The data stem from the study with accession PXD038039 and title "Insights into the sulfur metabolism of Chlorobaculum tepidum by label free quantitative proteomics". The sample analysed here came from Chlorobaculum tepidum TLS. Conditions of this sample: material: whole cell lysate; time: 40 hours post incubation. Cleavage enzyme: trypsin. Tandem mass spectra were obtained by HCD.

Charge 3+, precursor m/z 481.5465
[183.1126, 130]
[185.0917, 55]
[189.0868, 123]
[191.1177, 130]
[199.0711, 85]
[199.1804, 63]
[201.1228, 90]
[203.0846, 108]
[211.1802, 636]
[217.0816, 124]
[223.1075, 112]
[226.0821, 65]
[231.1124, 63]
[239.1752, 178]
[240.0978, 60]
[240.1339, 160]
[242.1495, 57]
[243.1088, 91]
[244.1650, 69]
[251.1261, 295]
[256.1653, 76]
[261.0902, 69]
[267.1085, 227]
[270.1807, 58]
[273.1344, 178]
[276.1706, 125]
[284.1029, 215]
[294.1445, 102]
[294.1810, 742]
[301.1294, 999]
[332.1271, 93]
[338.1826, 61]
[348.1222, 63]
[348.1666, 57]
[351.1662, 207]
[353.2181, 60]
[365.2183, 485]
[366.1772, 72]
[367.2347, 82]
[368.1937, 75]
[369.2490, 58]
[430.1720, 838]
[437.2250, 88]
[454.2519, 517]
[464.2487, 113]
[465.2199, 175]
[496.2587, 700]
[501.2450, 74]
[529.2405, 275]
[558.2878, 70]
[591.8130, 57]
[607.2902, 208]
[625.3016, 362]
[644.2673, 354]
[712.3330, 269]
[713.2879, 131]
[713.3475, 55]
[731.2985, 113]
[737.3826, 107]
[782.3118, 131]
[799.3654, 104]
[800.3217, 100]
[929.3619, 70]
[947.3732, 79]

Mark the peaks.
  294.1810 y2 +FK
  365.2183 y3 +A
  183.1126 y3++
  496.2587 y4 +M
  625.3016 y5 +E
  712.3330 y6 +S
  799.3654 y7 +S
  301.1294 b2 +YH
  430.1720 b3 +E
  529.2405 b4 +V
  644.2673 b5 +D
  731.2985 b6 +S
  947.3732 b8 +SE
  276.1706 y2-H2O
  607.2902 y5-H2O
  713.2879 b6-H2O
  800.3217 b7-H2O
  929.3619 b8-H2O
  273.1344 a2
  501.2450 a4
  189.0868 SE-CO internal
  199.0711 SE-H2O internal
  203.0846 MA internal
  217.0816 SE internal
  261.0902 EM internal
  267.1085 HE internal
  332.1271 EMA internal
  348.1222 SEM internal
  348.1666 HEV-H2O internal
  366.1772 HEV internal

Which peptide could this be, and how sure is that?
YHEVDSSEMAFK
Chance of being right: 99%

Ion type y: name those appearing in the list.
y2, y3, y4, y5, y6 and y7.